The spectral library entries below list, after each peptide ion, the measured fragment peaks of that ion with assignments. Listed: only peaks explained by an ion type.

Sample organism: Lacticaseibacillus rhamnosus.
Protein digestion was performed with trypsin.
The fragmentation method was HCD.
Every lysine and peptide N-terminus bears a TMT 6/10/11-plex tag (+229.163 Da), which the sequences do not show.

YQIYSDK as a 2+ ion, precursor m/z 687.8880
mz = 230.170 | relInt = 100 | annotation = cleaved tag
mz = 365.237 | relInt = 15 | annotation = a1
mz = 376.276 | relInt = 81 | annotation = y1
mz = 393.233 | relInt = 27 | annotation = b1
mz = 491.299 | relInt = 12 | annotation = y2
mz = 493.297 | relInt = 6 | annotation = a2
mz = 521.292 | relInt = 50 | annotation = b2
mz = 578.337 | relInt = 22 | annotation = y3
mz = 606.379 | relInt = 11 | annotation = a3
mz = 634.376 | relInt = 27 | annotation = b3
mz = 678.881 | relInt = 8 | annotation = precursor-H2O²⁺
mz = 679.368 | relInt = 10 | annotation = precursor-NH3²⁺
mz = 741.400 | relInt = 39 | annotation = y4
mz = 797.435 | relInt = 13 | annotation = b4
mz = 854.483 | relInt = 20 | annotation = y5
mz = 884.464 | relInt = 7 | annotation = b5
mz = 964.527 | relInt = 5 | annotation = y6-H2O
mz = 982.541 | relInt = 22 | annotation = y6
mz = 999.498 | relInt = 33 | annotation = b6
Certainty: 0.99

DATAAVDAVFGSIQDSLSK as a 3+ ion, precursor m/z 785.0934
mz = 120.081 | relInt = 29 | annotation = imm(F)
mz = 143.118 | relInt = 3 | annotation = int AV-CO
mz = 171.113 | relInt = 4 | annotation = int AV
mz = 173.128 | relInt = 5 | annotation = int SI-CO
mz = 187.071 | relInt = 7 | annotation = int DA
mz = 201.123 | relInt = 5 | annotation = int SI
mz = 205.097 | relInt = 5 | annotation = int FG
mz = 215.103 | relInt = 21 | annotation = int VD
mz = 230.170 | relInt = 15 | annotation = cleaved tag
mz = 240.135 | relInt = 5 | annotation = int GSI-H2O
mz = 242.150 | relInt = 8 | annotation = int IQ
mz = 244.093 | relInt = 8 | annotation = int QD
mz = 258.145 | relInt = 3 | annotation = int GSI
mz = 274.119 | relInt = 14 | annotation = int FGS-H2O
mz = 286.140 | relInt = 19 | annotation = int AVD
mz = 292.129 | relInt = 9 | annotation = int FGS
mz = 313.114 | relInt = 6 | annotation = int QDS-H2O
mz = 331.125 | relInt = 5 | annotation = int QDS
mz = 345.199 | relInt = 3 | annotation = b1
mz = 357.177 | relInt = 35 | annotation = int IQD
mz = 376.276 | relInt = 42 | annotation = y1
mz = 416.235 | relInt = 3 | annotation = b2
mz = 444.754 | relInt = 10 | annotation = y6-H2O²⁺
mz = 453.759 | relInt = 3 | annotation = y6²⁺
mz = 463.308 | relInt = 98 | annotation = y2
mz = 517.282 | relInt = 9 | annotation = b3
mz = 576.392 | relInt = 29 | annotation = y3
mz = 588.319 | relInt = 35 | annotation = b4
mz = 659.357 | relInt = 84 | annotation = b5
mz = 663.424 | relInt = 51 | annotation = y4
mz = 758.425 | relInt = 27 | annotation = b6
mz = 760.436 | relInt = 7 | annotation = y5-H2O
mz = 778.452 | relInt = 64 | annotation = y5
mz = 873.452 | relInt = 64 | annotation = b7
mz = 889.487 | relInt = 20 | annotation = y6-NH3
mz = 906.510 | relInt = 68 | annotation = y6
mz = 916.492 | relInt = 3 | annotation = a8
mz = 944.489 | relInt = 100 | annotation = b8
mz = 1015.566 | relInt = 4 | annotation = a9
mz = 1019.594 | relInt = 12 | annotation = y7
mz = 1025.548 | relInt = 3 | annotation = b9-H2O
mz = 1043.558 | relInt = 64 | annotation = b9
mz = 1106.628 | relInt = 12 | annotation = y8
mz = 1145.634 | relInt = 4 | annotation = y9-H2O
mz = 1162.631 | relInt = 4 | annotation = a10
mz = 1163.647 | relInt = 32 | annotation = y9
mz = 1190.625 | relInt = 10 | annotation = b10
mz = 1247.651 | relInt = 5 | annotation = b11
mz = 1292.710 | relInt = 3 | annotation = y10-H2O
mz = 1293.698 | relInt = 4 | annotation = y10-NH3
mz = 1310.716 | relInt = 22 | annotation = y10
mz = 1316.670 | relInt = 17 | annotation = b12-H2O
mz = 1334.674 | relInt = 7 | annotation = b12
mz = 1429.755 | relInt = 4 | annotation = b13-H2O
Certainty: 0.99

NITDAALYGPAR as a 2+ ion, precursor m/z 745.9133
mz = 175.118 | relInt = 51 | annotation = y1
mz = 230.169 | relInt = 87 | annotation = cleaved tag
mz = 326.181 | relInt = 26 | annotation = y3-NH3
mz = 344.211 | relInt = 75 | annotation = b1
mz = 383.203 | relInt = 39 | annotation = y4-NH3
mz = 429.301 | relInt = 31 | annotation = a2
mz = 457.297 | relInt = 37 | annotation = b2
mz = 673.368 | relInt = 69 | annotation = b4
mz = 737.399 | relInt = 41 | annotation = precursor-NH3²⁺
mz = 815.445 | relInt = 41 | annotation = b6
mz = 818.453 | relInt = 100 | annotation = y8
mz = 928.525 | relInt = 59 | annotation = b7
mz = 1034.518 | relInt = 38 | annotation = y10
mz = 1147.602 | relInt = 25 | annotation = y11
mz = 1148.606 | relInt = 31 | annotation = b9
Certainty: 0.99

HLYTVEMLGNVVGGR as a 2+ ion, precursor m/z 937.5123
mz = 112.087 | relInt = 5 | annotation = imm(R-NH3)
mz = 157.108 | relInt = 3 | annotation = y1-H2O
mz = 158.093 | relInt = 5 | annotation = y1-NH3
mz = 175.119 | relInt = 17 | annotation = y1
mz = 230.170 | relInt = 96 | annotation = cleaved tag
mz = 272.135 | relInt = 5 | annotation = y3-NH3
mz = 289.162 | relInt = 7 | annotation = y3
mz = 339.234 | relInt = 21 | annotation = a1
mz = 367.229 | relInt = 100 | annotation = b1
mz = 371.204 | relInt = 4 | annotation = y4-NH3
mz = 388.230 | relInt = 8 | annotation = y4
mz = 452.319 | relInt = 11 | annotation = a2
mz = 480.314 | relInt = 65 | annotation = b2
mz = 487.302 | relInt = 6 | annotation = y5
mz = 552.292 | relInt = 16 | annotation = b7²⁺
mz = 584.315 | relInt = 4 | annotation = y6-NH3
mz = 601.342 | relInt = 5 | annotation = y6
mz = 608.832 | relInt = 3 | annotation = b8²⁺
mz = 615.380 | relInt = 11 | annotation = a3
mz = 637.346 | relInt = 13 | annotation = b9²⁺
mz = 643.377 | relInt = 29 | annotation = b3
mz = 658.361 | relInt = 16 | annotation = y7
mz = 694.367 | relInt = 8 | annotation = b10²⁺
mz = 726.417 | relInt = 4 | annotation = b4-H2O
mz = 743.901 | relInt = 8 | annotation = b11²⁺
mz = 744.423 | relInt = 26 | annotation = b4
mz = 771.452 | relInt = 19 | annotation = y8
mz = 825.479 | relInt = 4 | annotation = b5-H2O
mz = 843.494 | relInt = 14 | annotation = b5
mz = 902.488 | relInt = 27 | annotation = y9
mz = 928.508 | relInt = 21 | annotation = precursor-H2O²⁺
mz = 972.534 | relInt = 23 | annotation = b6
mz = 1031.532 | relInt = 23 | annotation = y10
mz = 1103.578 | relInt = 19 | annotation = b7
mz = 1130.602 | relInt = 24 | annotation = y11
mz = 1216.669 | relInt = 9 | annotation = b8
mz = 1231.647 | relInt = 43 | annotation = y12
mz = 1273.685 | relInt = 5 | annotation = b9
mz = 1387.727 | relInt = 8 | annotation = b10
mz = 1394.709 | relInt = 72 | annotation = y13
mz = 1486.798 | relInt = 5 | annotation = b11
mz = 1490.779 | relInt = 4 | annotation = y14-NH3
mz = 1507.795 | relInt = 64 | annotation = y14
Certainty: 0.99